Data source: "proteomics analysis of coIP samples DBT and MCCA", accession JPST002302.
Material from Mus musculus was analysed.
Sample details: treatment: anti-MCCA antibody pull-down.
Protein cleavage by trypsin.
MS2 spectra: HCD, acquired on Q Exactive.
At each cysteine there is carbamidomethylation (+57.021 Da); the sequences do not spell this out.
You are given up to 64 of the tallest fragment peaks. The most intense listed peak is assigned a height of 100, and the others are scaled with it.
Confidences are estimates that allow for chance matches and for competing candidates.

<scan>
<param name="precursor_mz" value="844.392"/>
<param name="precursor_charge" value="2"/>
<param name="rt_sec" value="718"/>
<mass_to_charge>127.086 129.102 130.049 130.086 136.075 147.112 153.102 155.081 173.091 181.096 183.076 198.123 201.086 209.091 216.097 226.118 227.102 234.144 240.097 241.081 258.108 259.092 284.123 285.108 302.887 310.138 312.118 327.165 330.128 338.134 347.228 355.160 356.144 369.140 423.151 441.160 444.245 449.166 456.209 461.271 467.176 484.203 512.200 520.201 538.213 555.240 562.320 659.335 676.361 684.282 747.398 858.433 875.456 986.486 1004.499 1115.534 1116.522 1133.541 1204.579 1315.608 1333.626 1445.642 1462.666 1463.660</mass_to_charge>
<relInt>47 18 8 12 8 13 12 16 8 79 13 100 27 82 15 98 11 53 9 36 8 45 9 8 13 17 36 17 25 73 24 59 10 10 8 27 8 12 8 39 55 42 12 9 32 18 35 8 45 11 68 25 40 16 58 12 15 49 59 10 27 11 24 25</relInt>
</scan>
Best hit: [Delta:H(2)C(2)]-QAEEAEEQANTNLSK 85% / something unlisted 15%
Modifications: an acetaldehyde adduct on the N-terminus
Calculated mass: 1686.7697 Da
Measured neutral mass: 1686.769 Da
Residues the ladder does not order: none
Assigned peaks: {"a1": 127.086, "y1-H2O": 129.102, "y1-NH3": 130.086, "y1": 147.112, "b1": 155.081, "int. AE-CO": 173.091, "int. AE-H2O": 183.076, "a2": 198.123, "int. AE": 201.086, "b2-NH3": 209.091, "int. NT": 216.097, "b2": 226.118, "y2": 234.144, "int. EQ-H2O": 240.097, "int. EE-H2O": 241.081, "int. EQ": 258.108, "int. EE": 259.092, "int. AEE-H2O": 312.118, "a3": 327.165, "int. AEE": 330.128, "b3-NH3": 338.134, "y3": 347.228, "b3": 355.160, "y4-NH3": 444.245, "a4": 456.209, "y4": 461.271, "b4-NH3": 467.176, "b4": 484.203, "b5-NH3": 538.213, "b5": 555.240, "y5": 562.320, "y6-NH3": 659.335, "y6": 676.361, "b6": 684.282, "y7": 747.398, "y8-NH3": 858.433, "y8": 875.456, "y9-H2O": 986.486, "y9": 1004.499, "y10-H2O": 1115.534, "y10-NH3": 1116.522, "y10": 1133.541, "y11": 1204.579, "y12-H2O": 1315.608, "y12": 1333.626, "y13-NH3": 1445.642, "y13": 1462.666, "y13 M+1": 1463.660}